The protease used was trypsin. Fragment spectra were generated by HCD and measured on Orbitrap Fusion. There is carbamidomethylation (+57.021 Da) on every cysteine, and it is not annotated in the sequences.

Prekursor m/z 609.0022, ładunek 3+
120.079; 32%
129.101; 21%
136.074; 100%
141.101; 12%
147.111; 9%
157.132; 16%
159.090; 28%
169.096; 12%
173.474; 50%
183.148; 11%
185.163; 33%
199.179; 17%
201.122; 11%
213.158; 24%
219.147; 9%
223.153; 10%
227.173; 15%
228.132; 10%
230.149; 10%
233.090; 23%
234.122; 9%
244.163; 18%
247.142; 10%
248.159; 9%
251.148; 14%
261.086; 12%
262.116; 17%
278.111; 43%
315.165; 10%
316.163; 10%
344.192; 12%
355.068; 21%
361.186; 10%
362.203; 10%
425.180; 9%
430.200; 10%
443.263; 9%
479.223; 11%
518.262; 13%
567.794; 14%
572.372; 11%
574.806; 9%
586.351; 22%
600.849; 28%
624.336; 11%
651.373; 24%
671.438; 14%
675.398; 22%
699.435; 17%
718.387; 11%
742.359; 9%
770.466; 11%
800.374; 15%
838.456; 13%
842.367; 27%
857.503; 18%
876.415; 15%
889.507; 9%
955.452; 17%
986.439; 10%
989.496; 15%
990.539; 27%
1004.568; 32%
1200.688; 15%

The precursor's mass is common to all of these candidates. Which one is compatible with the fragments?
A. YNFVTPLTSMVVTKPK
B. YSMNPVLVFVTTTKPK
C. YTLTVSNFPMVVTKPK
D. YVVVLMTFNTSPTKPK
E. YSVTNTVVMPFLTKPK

The answer is A, YNFVTPLTSMVVTKPK. A count of matched b and y ions gives 10 for A, 3 for B, 5 for C, 3 for D and 2 for E.

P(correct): 0.99
Ions assigned: 136.074 [imm(Y)], 278.111 [b(2)], 120.079 [imm(F)], 600.849 [y(11)++], 651.373 [y(12)++], 129.101 [y(1)-H2O], 244.163 [y(2)], 1200.688 [y(11)], 671.438 [y(6)], 261.086 [b(2)-NH3], 572.372 [y(5)], 361.186 [internal NFV], 425.180 [b(3)], 147.111 [y(1)], 889.507 [y(8)]